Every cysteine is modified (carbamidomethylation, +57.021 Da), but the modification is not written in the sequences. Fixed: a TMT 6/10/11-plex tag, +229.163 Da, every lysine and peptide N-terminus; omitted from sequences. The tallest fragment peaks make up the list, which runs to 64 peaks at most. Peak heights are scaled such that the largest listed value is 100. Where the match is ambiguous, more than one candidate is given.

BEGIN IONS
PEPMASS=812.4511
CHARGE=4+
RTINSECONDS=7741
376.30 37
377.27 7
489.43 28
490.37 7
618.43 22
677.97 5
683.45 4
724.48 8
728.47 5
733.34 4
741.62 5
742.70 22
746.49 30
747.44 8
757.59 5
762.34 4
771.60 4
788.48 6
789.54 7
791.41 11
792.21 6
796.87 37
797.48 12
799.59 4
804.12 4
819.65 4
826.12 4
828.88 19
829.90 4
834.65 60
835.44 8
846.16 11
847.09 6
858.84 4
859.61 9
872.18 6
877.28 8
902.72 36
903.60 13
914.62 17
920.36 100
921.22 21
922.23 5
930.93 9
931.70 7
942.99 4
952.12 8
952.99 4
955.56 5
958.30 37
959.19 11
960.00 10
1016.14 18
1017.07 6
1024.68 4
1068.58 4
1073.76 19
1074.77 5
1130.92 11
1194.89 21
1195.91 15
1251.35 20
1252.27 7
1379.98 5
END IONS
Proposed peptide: VEKAPQETYADIGGLDNQIQEIK (near certain, 99%)
Mods: only the fixed ones | Calculated monoisotopic mass: 3245.7752 Da | Error: +0.0 ppm | Share of listed intensity explained: 39% | Bond coverage: 13 of 22 | From protein: 26S proteasome regulatory subunit 4 (PSMC1, P62191) | Location: 176-198 | Measured neutral mass: 3245.775 Da
Fragment assignments: y1 at 376.30; y1 13C at 377.27; y2 at 489.43; y2 13C at 490.37; y3 at 618.43; y4-H2O at 728.47; y4 at 746.49; y4 13C at 747.44; b10++ at 788.48; b3-H2O at 797.48; b11++ at 846.16; y5 at 859.61; y14++ at 872.18; b12++ at 902.72; b13++ or y21+++ at 930.93; b15++ at 1016.14; y17++ at 1068.58; b16++ at 1073.76; b17++ at 1130.92; b18++ at 1194.89; b19++ at 1251.35; b21++ at 1379.98

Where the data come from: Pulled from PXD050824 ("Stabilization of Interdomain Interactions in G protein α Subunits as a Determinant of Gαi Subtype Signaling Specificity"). Sample species: Homo sapiens. For digestion, trypsin was used. The mass spectrometer used was Orbitrap Fusion, with CID as the fragmentation method. Fragment masses are of low resolution, good to about 0.5 m/z.